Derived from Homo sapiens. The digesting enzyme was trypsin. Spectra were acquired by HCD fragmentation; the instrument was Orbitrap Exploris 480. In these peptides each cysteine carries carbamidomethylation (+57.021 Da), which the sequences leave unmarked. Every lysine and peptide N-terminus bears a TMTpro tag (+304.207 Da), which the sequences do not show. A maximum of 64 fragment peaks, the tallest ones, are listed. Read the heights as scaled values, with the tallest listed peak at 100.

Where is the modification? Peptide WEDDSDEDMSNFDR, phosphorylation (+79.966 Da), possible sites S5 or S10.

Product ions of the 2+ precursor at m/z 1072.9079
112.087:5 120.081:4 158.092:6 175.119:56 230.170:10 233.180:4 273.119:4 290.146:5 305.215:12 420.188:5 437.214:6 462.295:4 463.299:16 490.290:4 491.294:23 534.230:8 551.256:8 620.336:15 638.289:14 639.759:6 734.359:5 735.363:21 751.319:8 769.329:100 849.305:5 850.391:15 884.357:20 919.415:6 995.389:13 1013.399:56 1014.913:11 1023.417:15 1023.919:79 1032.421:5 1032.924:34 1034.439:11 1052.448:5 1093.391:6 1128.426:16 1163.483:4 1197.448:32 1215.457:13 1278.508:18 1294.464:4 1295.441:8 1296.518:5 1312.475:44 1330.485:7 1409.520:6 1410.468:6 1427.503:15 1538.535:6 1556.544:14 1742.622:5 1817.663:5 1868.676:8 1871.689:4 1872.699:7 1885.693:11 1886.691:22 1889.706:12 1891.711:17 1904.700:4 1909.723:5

A modification at S5 accounts for y6 at 769.329, y7 at 884.357 and y8 at 1013.399, whereas one at S10 does not. The modification is located at S5, i.e. WEDDS[+79.9663]DEDMSNFDR.

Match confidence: 99%
What each peak is:
m/z 175.119: y1
m/z 290.146: y2
m/z 437.214: y3
m/z 551.256: y4
m/z 638.289: y5
m/z 769.329: y6
m/z 884.357: y7
m/z 1013.399: y8
m/z 1128.426: y9
m/z 491.294: b1
m/z 620.336: b2
m/z 735.363: b3
m/z 850.391: b4
m/z 158.092: y1-17
m/z 273.119: y2-17
m/z 420.188: y3-17
m/z 534.230: y4-17
m/z 751.319: y6-18
m/z 995.389: y8-18
m/z 1197.448: y10-98
m/z 1312.475: y11-98
m/z 1427.503: y12-98
m/z 1556.544: y13-98
m/z 919.415: b5-98
m/z 1034.439: b6-98
m/z 1163.483: b7-98
m/z 1278.508: b8-98
m/z 463.299: a1
m/z 1023.919: precursor-98(2+)
m/z 112.087: imm. R-17
m/z 120.081: imm. F
m/z 305.215: intact tag